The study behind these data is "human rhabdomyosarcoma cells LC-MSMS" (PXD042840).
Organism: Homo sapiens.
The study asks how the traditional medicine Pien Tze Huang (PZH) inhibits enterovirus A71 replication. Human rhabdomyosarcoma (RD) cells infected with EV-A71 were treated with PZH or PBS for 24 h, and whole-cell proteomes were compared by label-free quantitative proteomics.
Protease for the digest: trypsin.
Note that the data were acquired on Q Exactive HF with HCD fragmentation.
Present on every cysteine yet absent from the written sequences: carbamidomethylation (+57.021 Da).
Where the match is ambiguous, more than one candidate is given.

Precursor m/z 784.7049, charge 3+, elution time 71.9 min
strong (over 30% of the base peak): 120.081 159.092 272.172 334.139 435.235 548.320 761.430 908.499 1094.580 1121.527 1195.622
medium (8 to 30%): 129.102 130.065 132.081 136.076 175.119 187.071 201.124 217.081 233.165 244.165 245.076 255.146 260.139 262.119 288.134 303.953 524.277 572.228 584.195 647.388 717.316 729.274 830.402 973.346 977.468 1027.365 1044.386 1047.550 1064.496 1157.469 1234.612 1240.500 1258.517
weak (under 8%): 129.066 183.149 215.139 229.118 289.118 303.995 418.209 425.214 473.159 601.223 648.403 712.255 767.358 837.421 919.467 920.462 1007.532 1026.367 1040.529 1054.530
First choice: DEGGNQQDEAITWFNVIYPR
Chance of being right: 99%
Molecular formula: C104H150N28O35; Monoisotopic mass: 2351.0818 Da; Source protein: Bifunctional arginine demethylase and lysyl-hydroxylase JMJD6 (JMJD6, Q6NYC1); Organism: Homo sapiens; Precursor neutral mass: 2351.093 Da; Residues whose order the peaks leave open: D1-E2, G3-N5, D8-E9
Marked peaks:
m/z 120.081: immonium F
m/z 136.076: immonium Y
m/z 159.092: immonium W
m/z 175.119: y1+
m/z 215.139: int IT
m/z 217.081: a2+
m/z 245.076: b2+
m/z 255.146: y2-NH3+
m/z 260.139: int TW-CO
m/z 262.119: int FN
m/z 272.172: y2+
m/z 288.134: int TW
m/z 418.209: y3-NH3+
m/z 435.235: y3+
m/z 473.159: b5+
m/z 548.320: y4+
m/z 584.195: b6-NH3+
m/z 601.223: b6+
m/z 647.388: y5+
m/z 712.255: b7-NH3+
m/z 729.274: b7+
m/z 761.430: y6+
m/z 908.499: y7+
m/z 973.346: b9+
m/z 1026.367: b10-H2O+
m/z 1027.365: b10-NH3+
m/z 1044.386: b10+
m/z 1094.580: y8+
m/z 1157.469: b11+
m/z 1195.622: y9+
m/z 1240.500: b12-H2O+
m/z 1258.517: b12+
Apparently also in the isolation window: DAFLGSFLYEYSR/2 at m/z 784.38, with b2+ 187.071, b3+ 334.139, y3+ 425.214, y5+ 717.316, y6+ 830.402, y7+ 977.468, y9+ 1121.527, y10+ 1234.612